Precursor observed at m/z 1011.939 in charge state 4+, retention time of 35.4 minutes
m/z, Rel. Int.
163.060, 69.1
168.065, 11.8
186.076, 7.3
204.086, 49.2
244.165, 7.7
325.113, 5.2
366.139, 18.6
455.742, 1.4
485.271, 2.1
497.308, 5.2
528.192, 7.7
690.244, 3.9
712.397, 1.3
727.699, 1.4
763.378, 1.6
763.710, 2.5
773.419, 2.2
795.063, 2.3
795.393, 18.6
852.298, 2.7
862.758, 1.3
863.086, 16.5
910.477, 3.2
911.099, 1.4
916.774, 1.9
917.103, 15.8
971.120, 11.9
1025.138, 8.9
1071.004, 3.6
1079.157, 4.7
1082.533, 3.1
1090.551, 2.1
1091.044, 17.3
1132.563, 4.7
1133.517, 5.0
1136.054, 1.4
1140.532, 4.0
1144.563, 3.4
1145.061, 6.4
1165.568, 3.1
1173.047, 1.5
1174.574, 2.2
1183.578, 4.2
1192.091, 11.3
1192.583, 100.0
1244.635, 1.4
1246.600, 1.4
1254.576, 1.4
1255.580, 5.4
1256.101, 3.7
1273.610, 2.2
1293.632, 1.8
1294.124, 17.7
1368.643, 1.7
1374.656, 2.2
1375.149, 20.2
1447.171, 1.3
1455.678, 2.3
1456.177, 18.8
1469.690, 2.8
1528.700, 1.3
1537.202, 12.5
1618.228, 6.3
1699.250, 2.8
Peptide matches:
1. GGKLENLTLDDNHFEGPVPK, glycosylated (about 1865 Da of glycan, composition uncertain): good, 90%
Ions assigned:
244.165  y2
497.308  y5
773.419  y7
910.477  y8
455.742  y8++
1254.576  y11
485.271  b5
712.397  b7
168.065  HexNAc-2H2O
186.076  HexNAc-H2O
204.086  HexNAc
366.139  HexHexNAc
528.192  Hex2HexNAc
795.063  Y1+++
862.758  Y2+++
916.774  Y3+++
1090.551  Y0++
1192.091  Y1++
1293.632  Y2++
1374.656  Y3++
1455.678  Y4++

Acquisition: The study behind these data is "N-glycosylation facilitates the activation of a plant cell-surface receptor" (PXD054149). The origin of the sample is Arabidopsis thaliana. The protease here was trypsin. Data were collected with HCD fragmentation on Orbitrap Fusion Lumos.